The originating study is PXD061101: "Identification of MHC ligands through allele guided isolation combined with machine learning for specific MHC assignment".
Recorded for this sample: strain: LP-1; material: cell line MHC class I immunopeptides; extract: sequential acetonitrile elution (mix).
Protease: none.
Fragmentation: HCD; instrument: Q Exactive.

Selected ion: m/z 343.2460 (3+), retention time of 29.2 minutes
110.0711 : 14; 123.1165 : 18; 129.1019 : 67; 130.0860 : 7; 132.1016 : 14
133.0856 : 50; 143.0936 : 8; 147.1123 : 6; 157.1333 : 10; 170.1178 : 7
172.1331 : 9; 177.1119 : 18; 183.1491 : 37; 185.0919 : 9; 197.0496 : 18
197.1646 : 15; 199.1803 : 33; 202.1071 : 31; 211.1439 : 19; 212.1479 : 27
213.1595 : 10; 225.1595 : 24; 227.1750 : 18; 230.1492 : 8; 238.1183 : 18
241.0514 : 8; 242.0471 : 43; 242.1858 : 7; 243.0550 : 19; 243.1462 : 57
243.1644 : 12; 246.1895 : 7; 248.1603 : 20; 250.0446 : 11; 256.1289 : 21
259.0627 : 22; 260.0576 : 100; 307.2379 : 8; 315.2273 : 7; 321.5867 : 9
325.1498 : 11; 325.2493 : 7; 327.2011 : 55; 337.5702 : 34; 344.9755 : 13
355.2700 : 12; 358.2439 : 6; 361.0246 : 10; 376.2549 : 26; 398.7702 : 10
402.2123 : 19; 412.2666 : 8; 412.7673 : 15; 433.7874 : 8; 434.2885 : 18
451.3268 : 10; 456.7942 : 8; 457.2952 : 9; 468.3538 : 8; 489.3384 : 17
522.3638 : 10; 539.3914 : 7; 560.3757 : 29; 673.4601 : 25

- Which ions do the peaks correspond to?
  129.1019 -> y_1-H2O, 337.5702 -> precursor-NH3+++, 560.3757 -> y_5, 376.2549 -> y_3, 673.4601 -> y_6, 225.1595 -> b_2-NH3, 248.1603 -> y_2, 489.3384 -> y_4, 355.2700 -> b_3, 522.3638 -> b_5-NH3, 451.3268 -> b_4-NH3, 468.3538 -> b_4, 230.1492 -> y_2-H2O, 539.3914 -> b_5, 242.1858 -> b_2, 130.0860 -> y_1-NH3, 358.2439 -> y_3-H2O, 147.1123 -> y_1

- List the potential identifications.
  KLLLAIKTK (99%)

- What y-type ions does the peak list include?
  y1, y2, y3, y4, y5 and y6.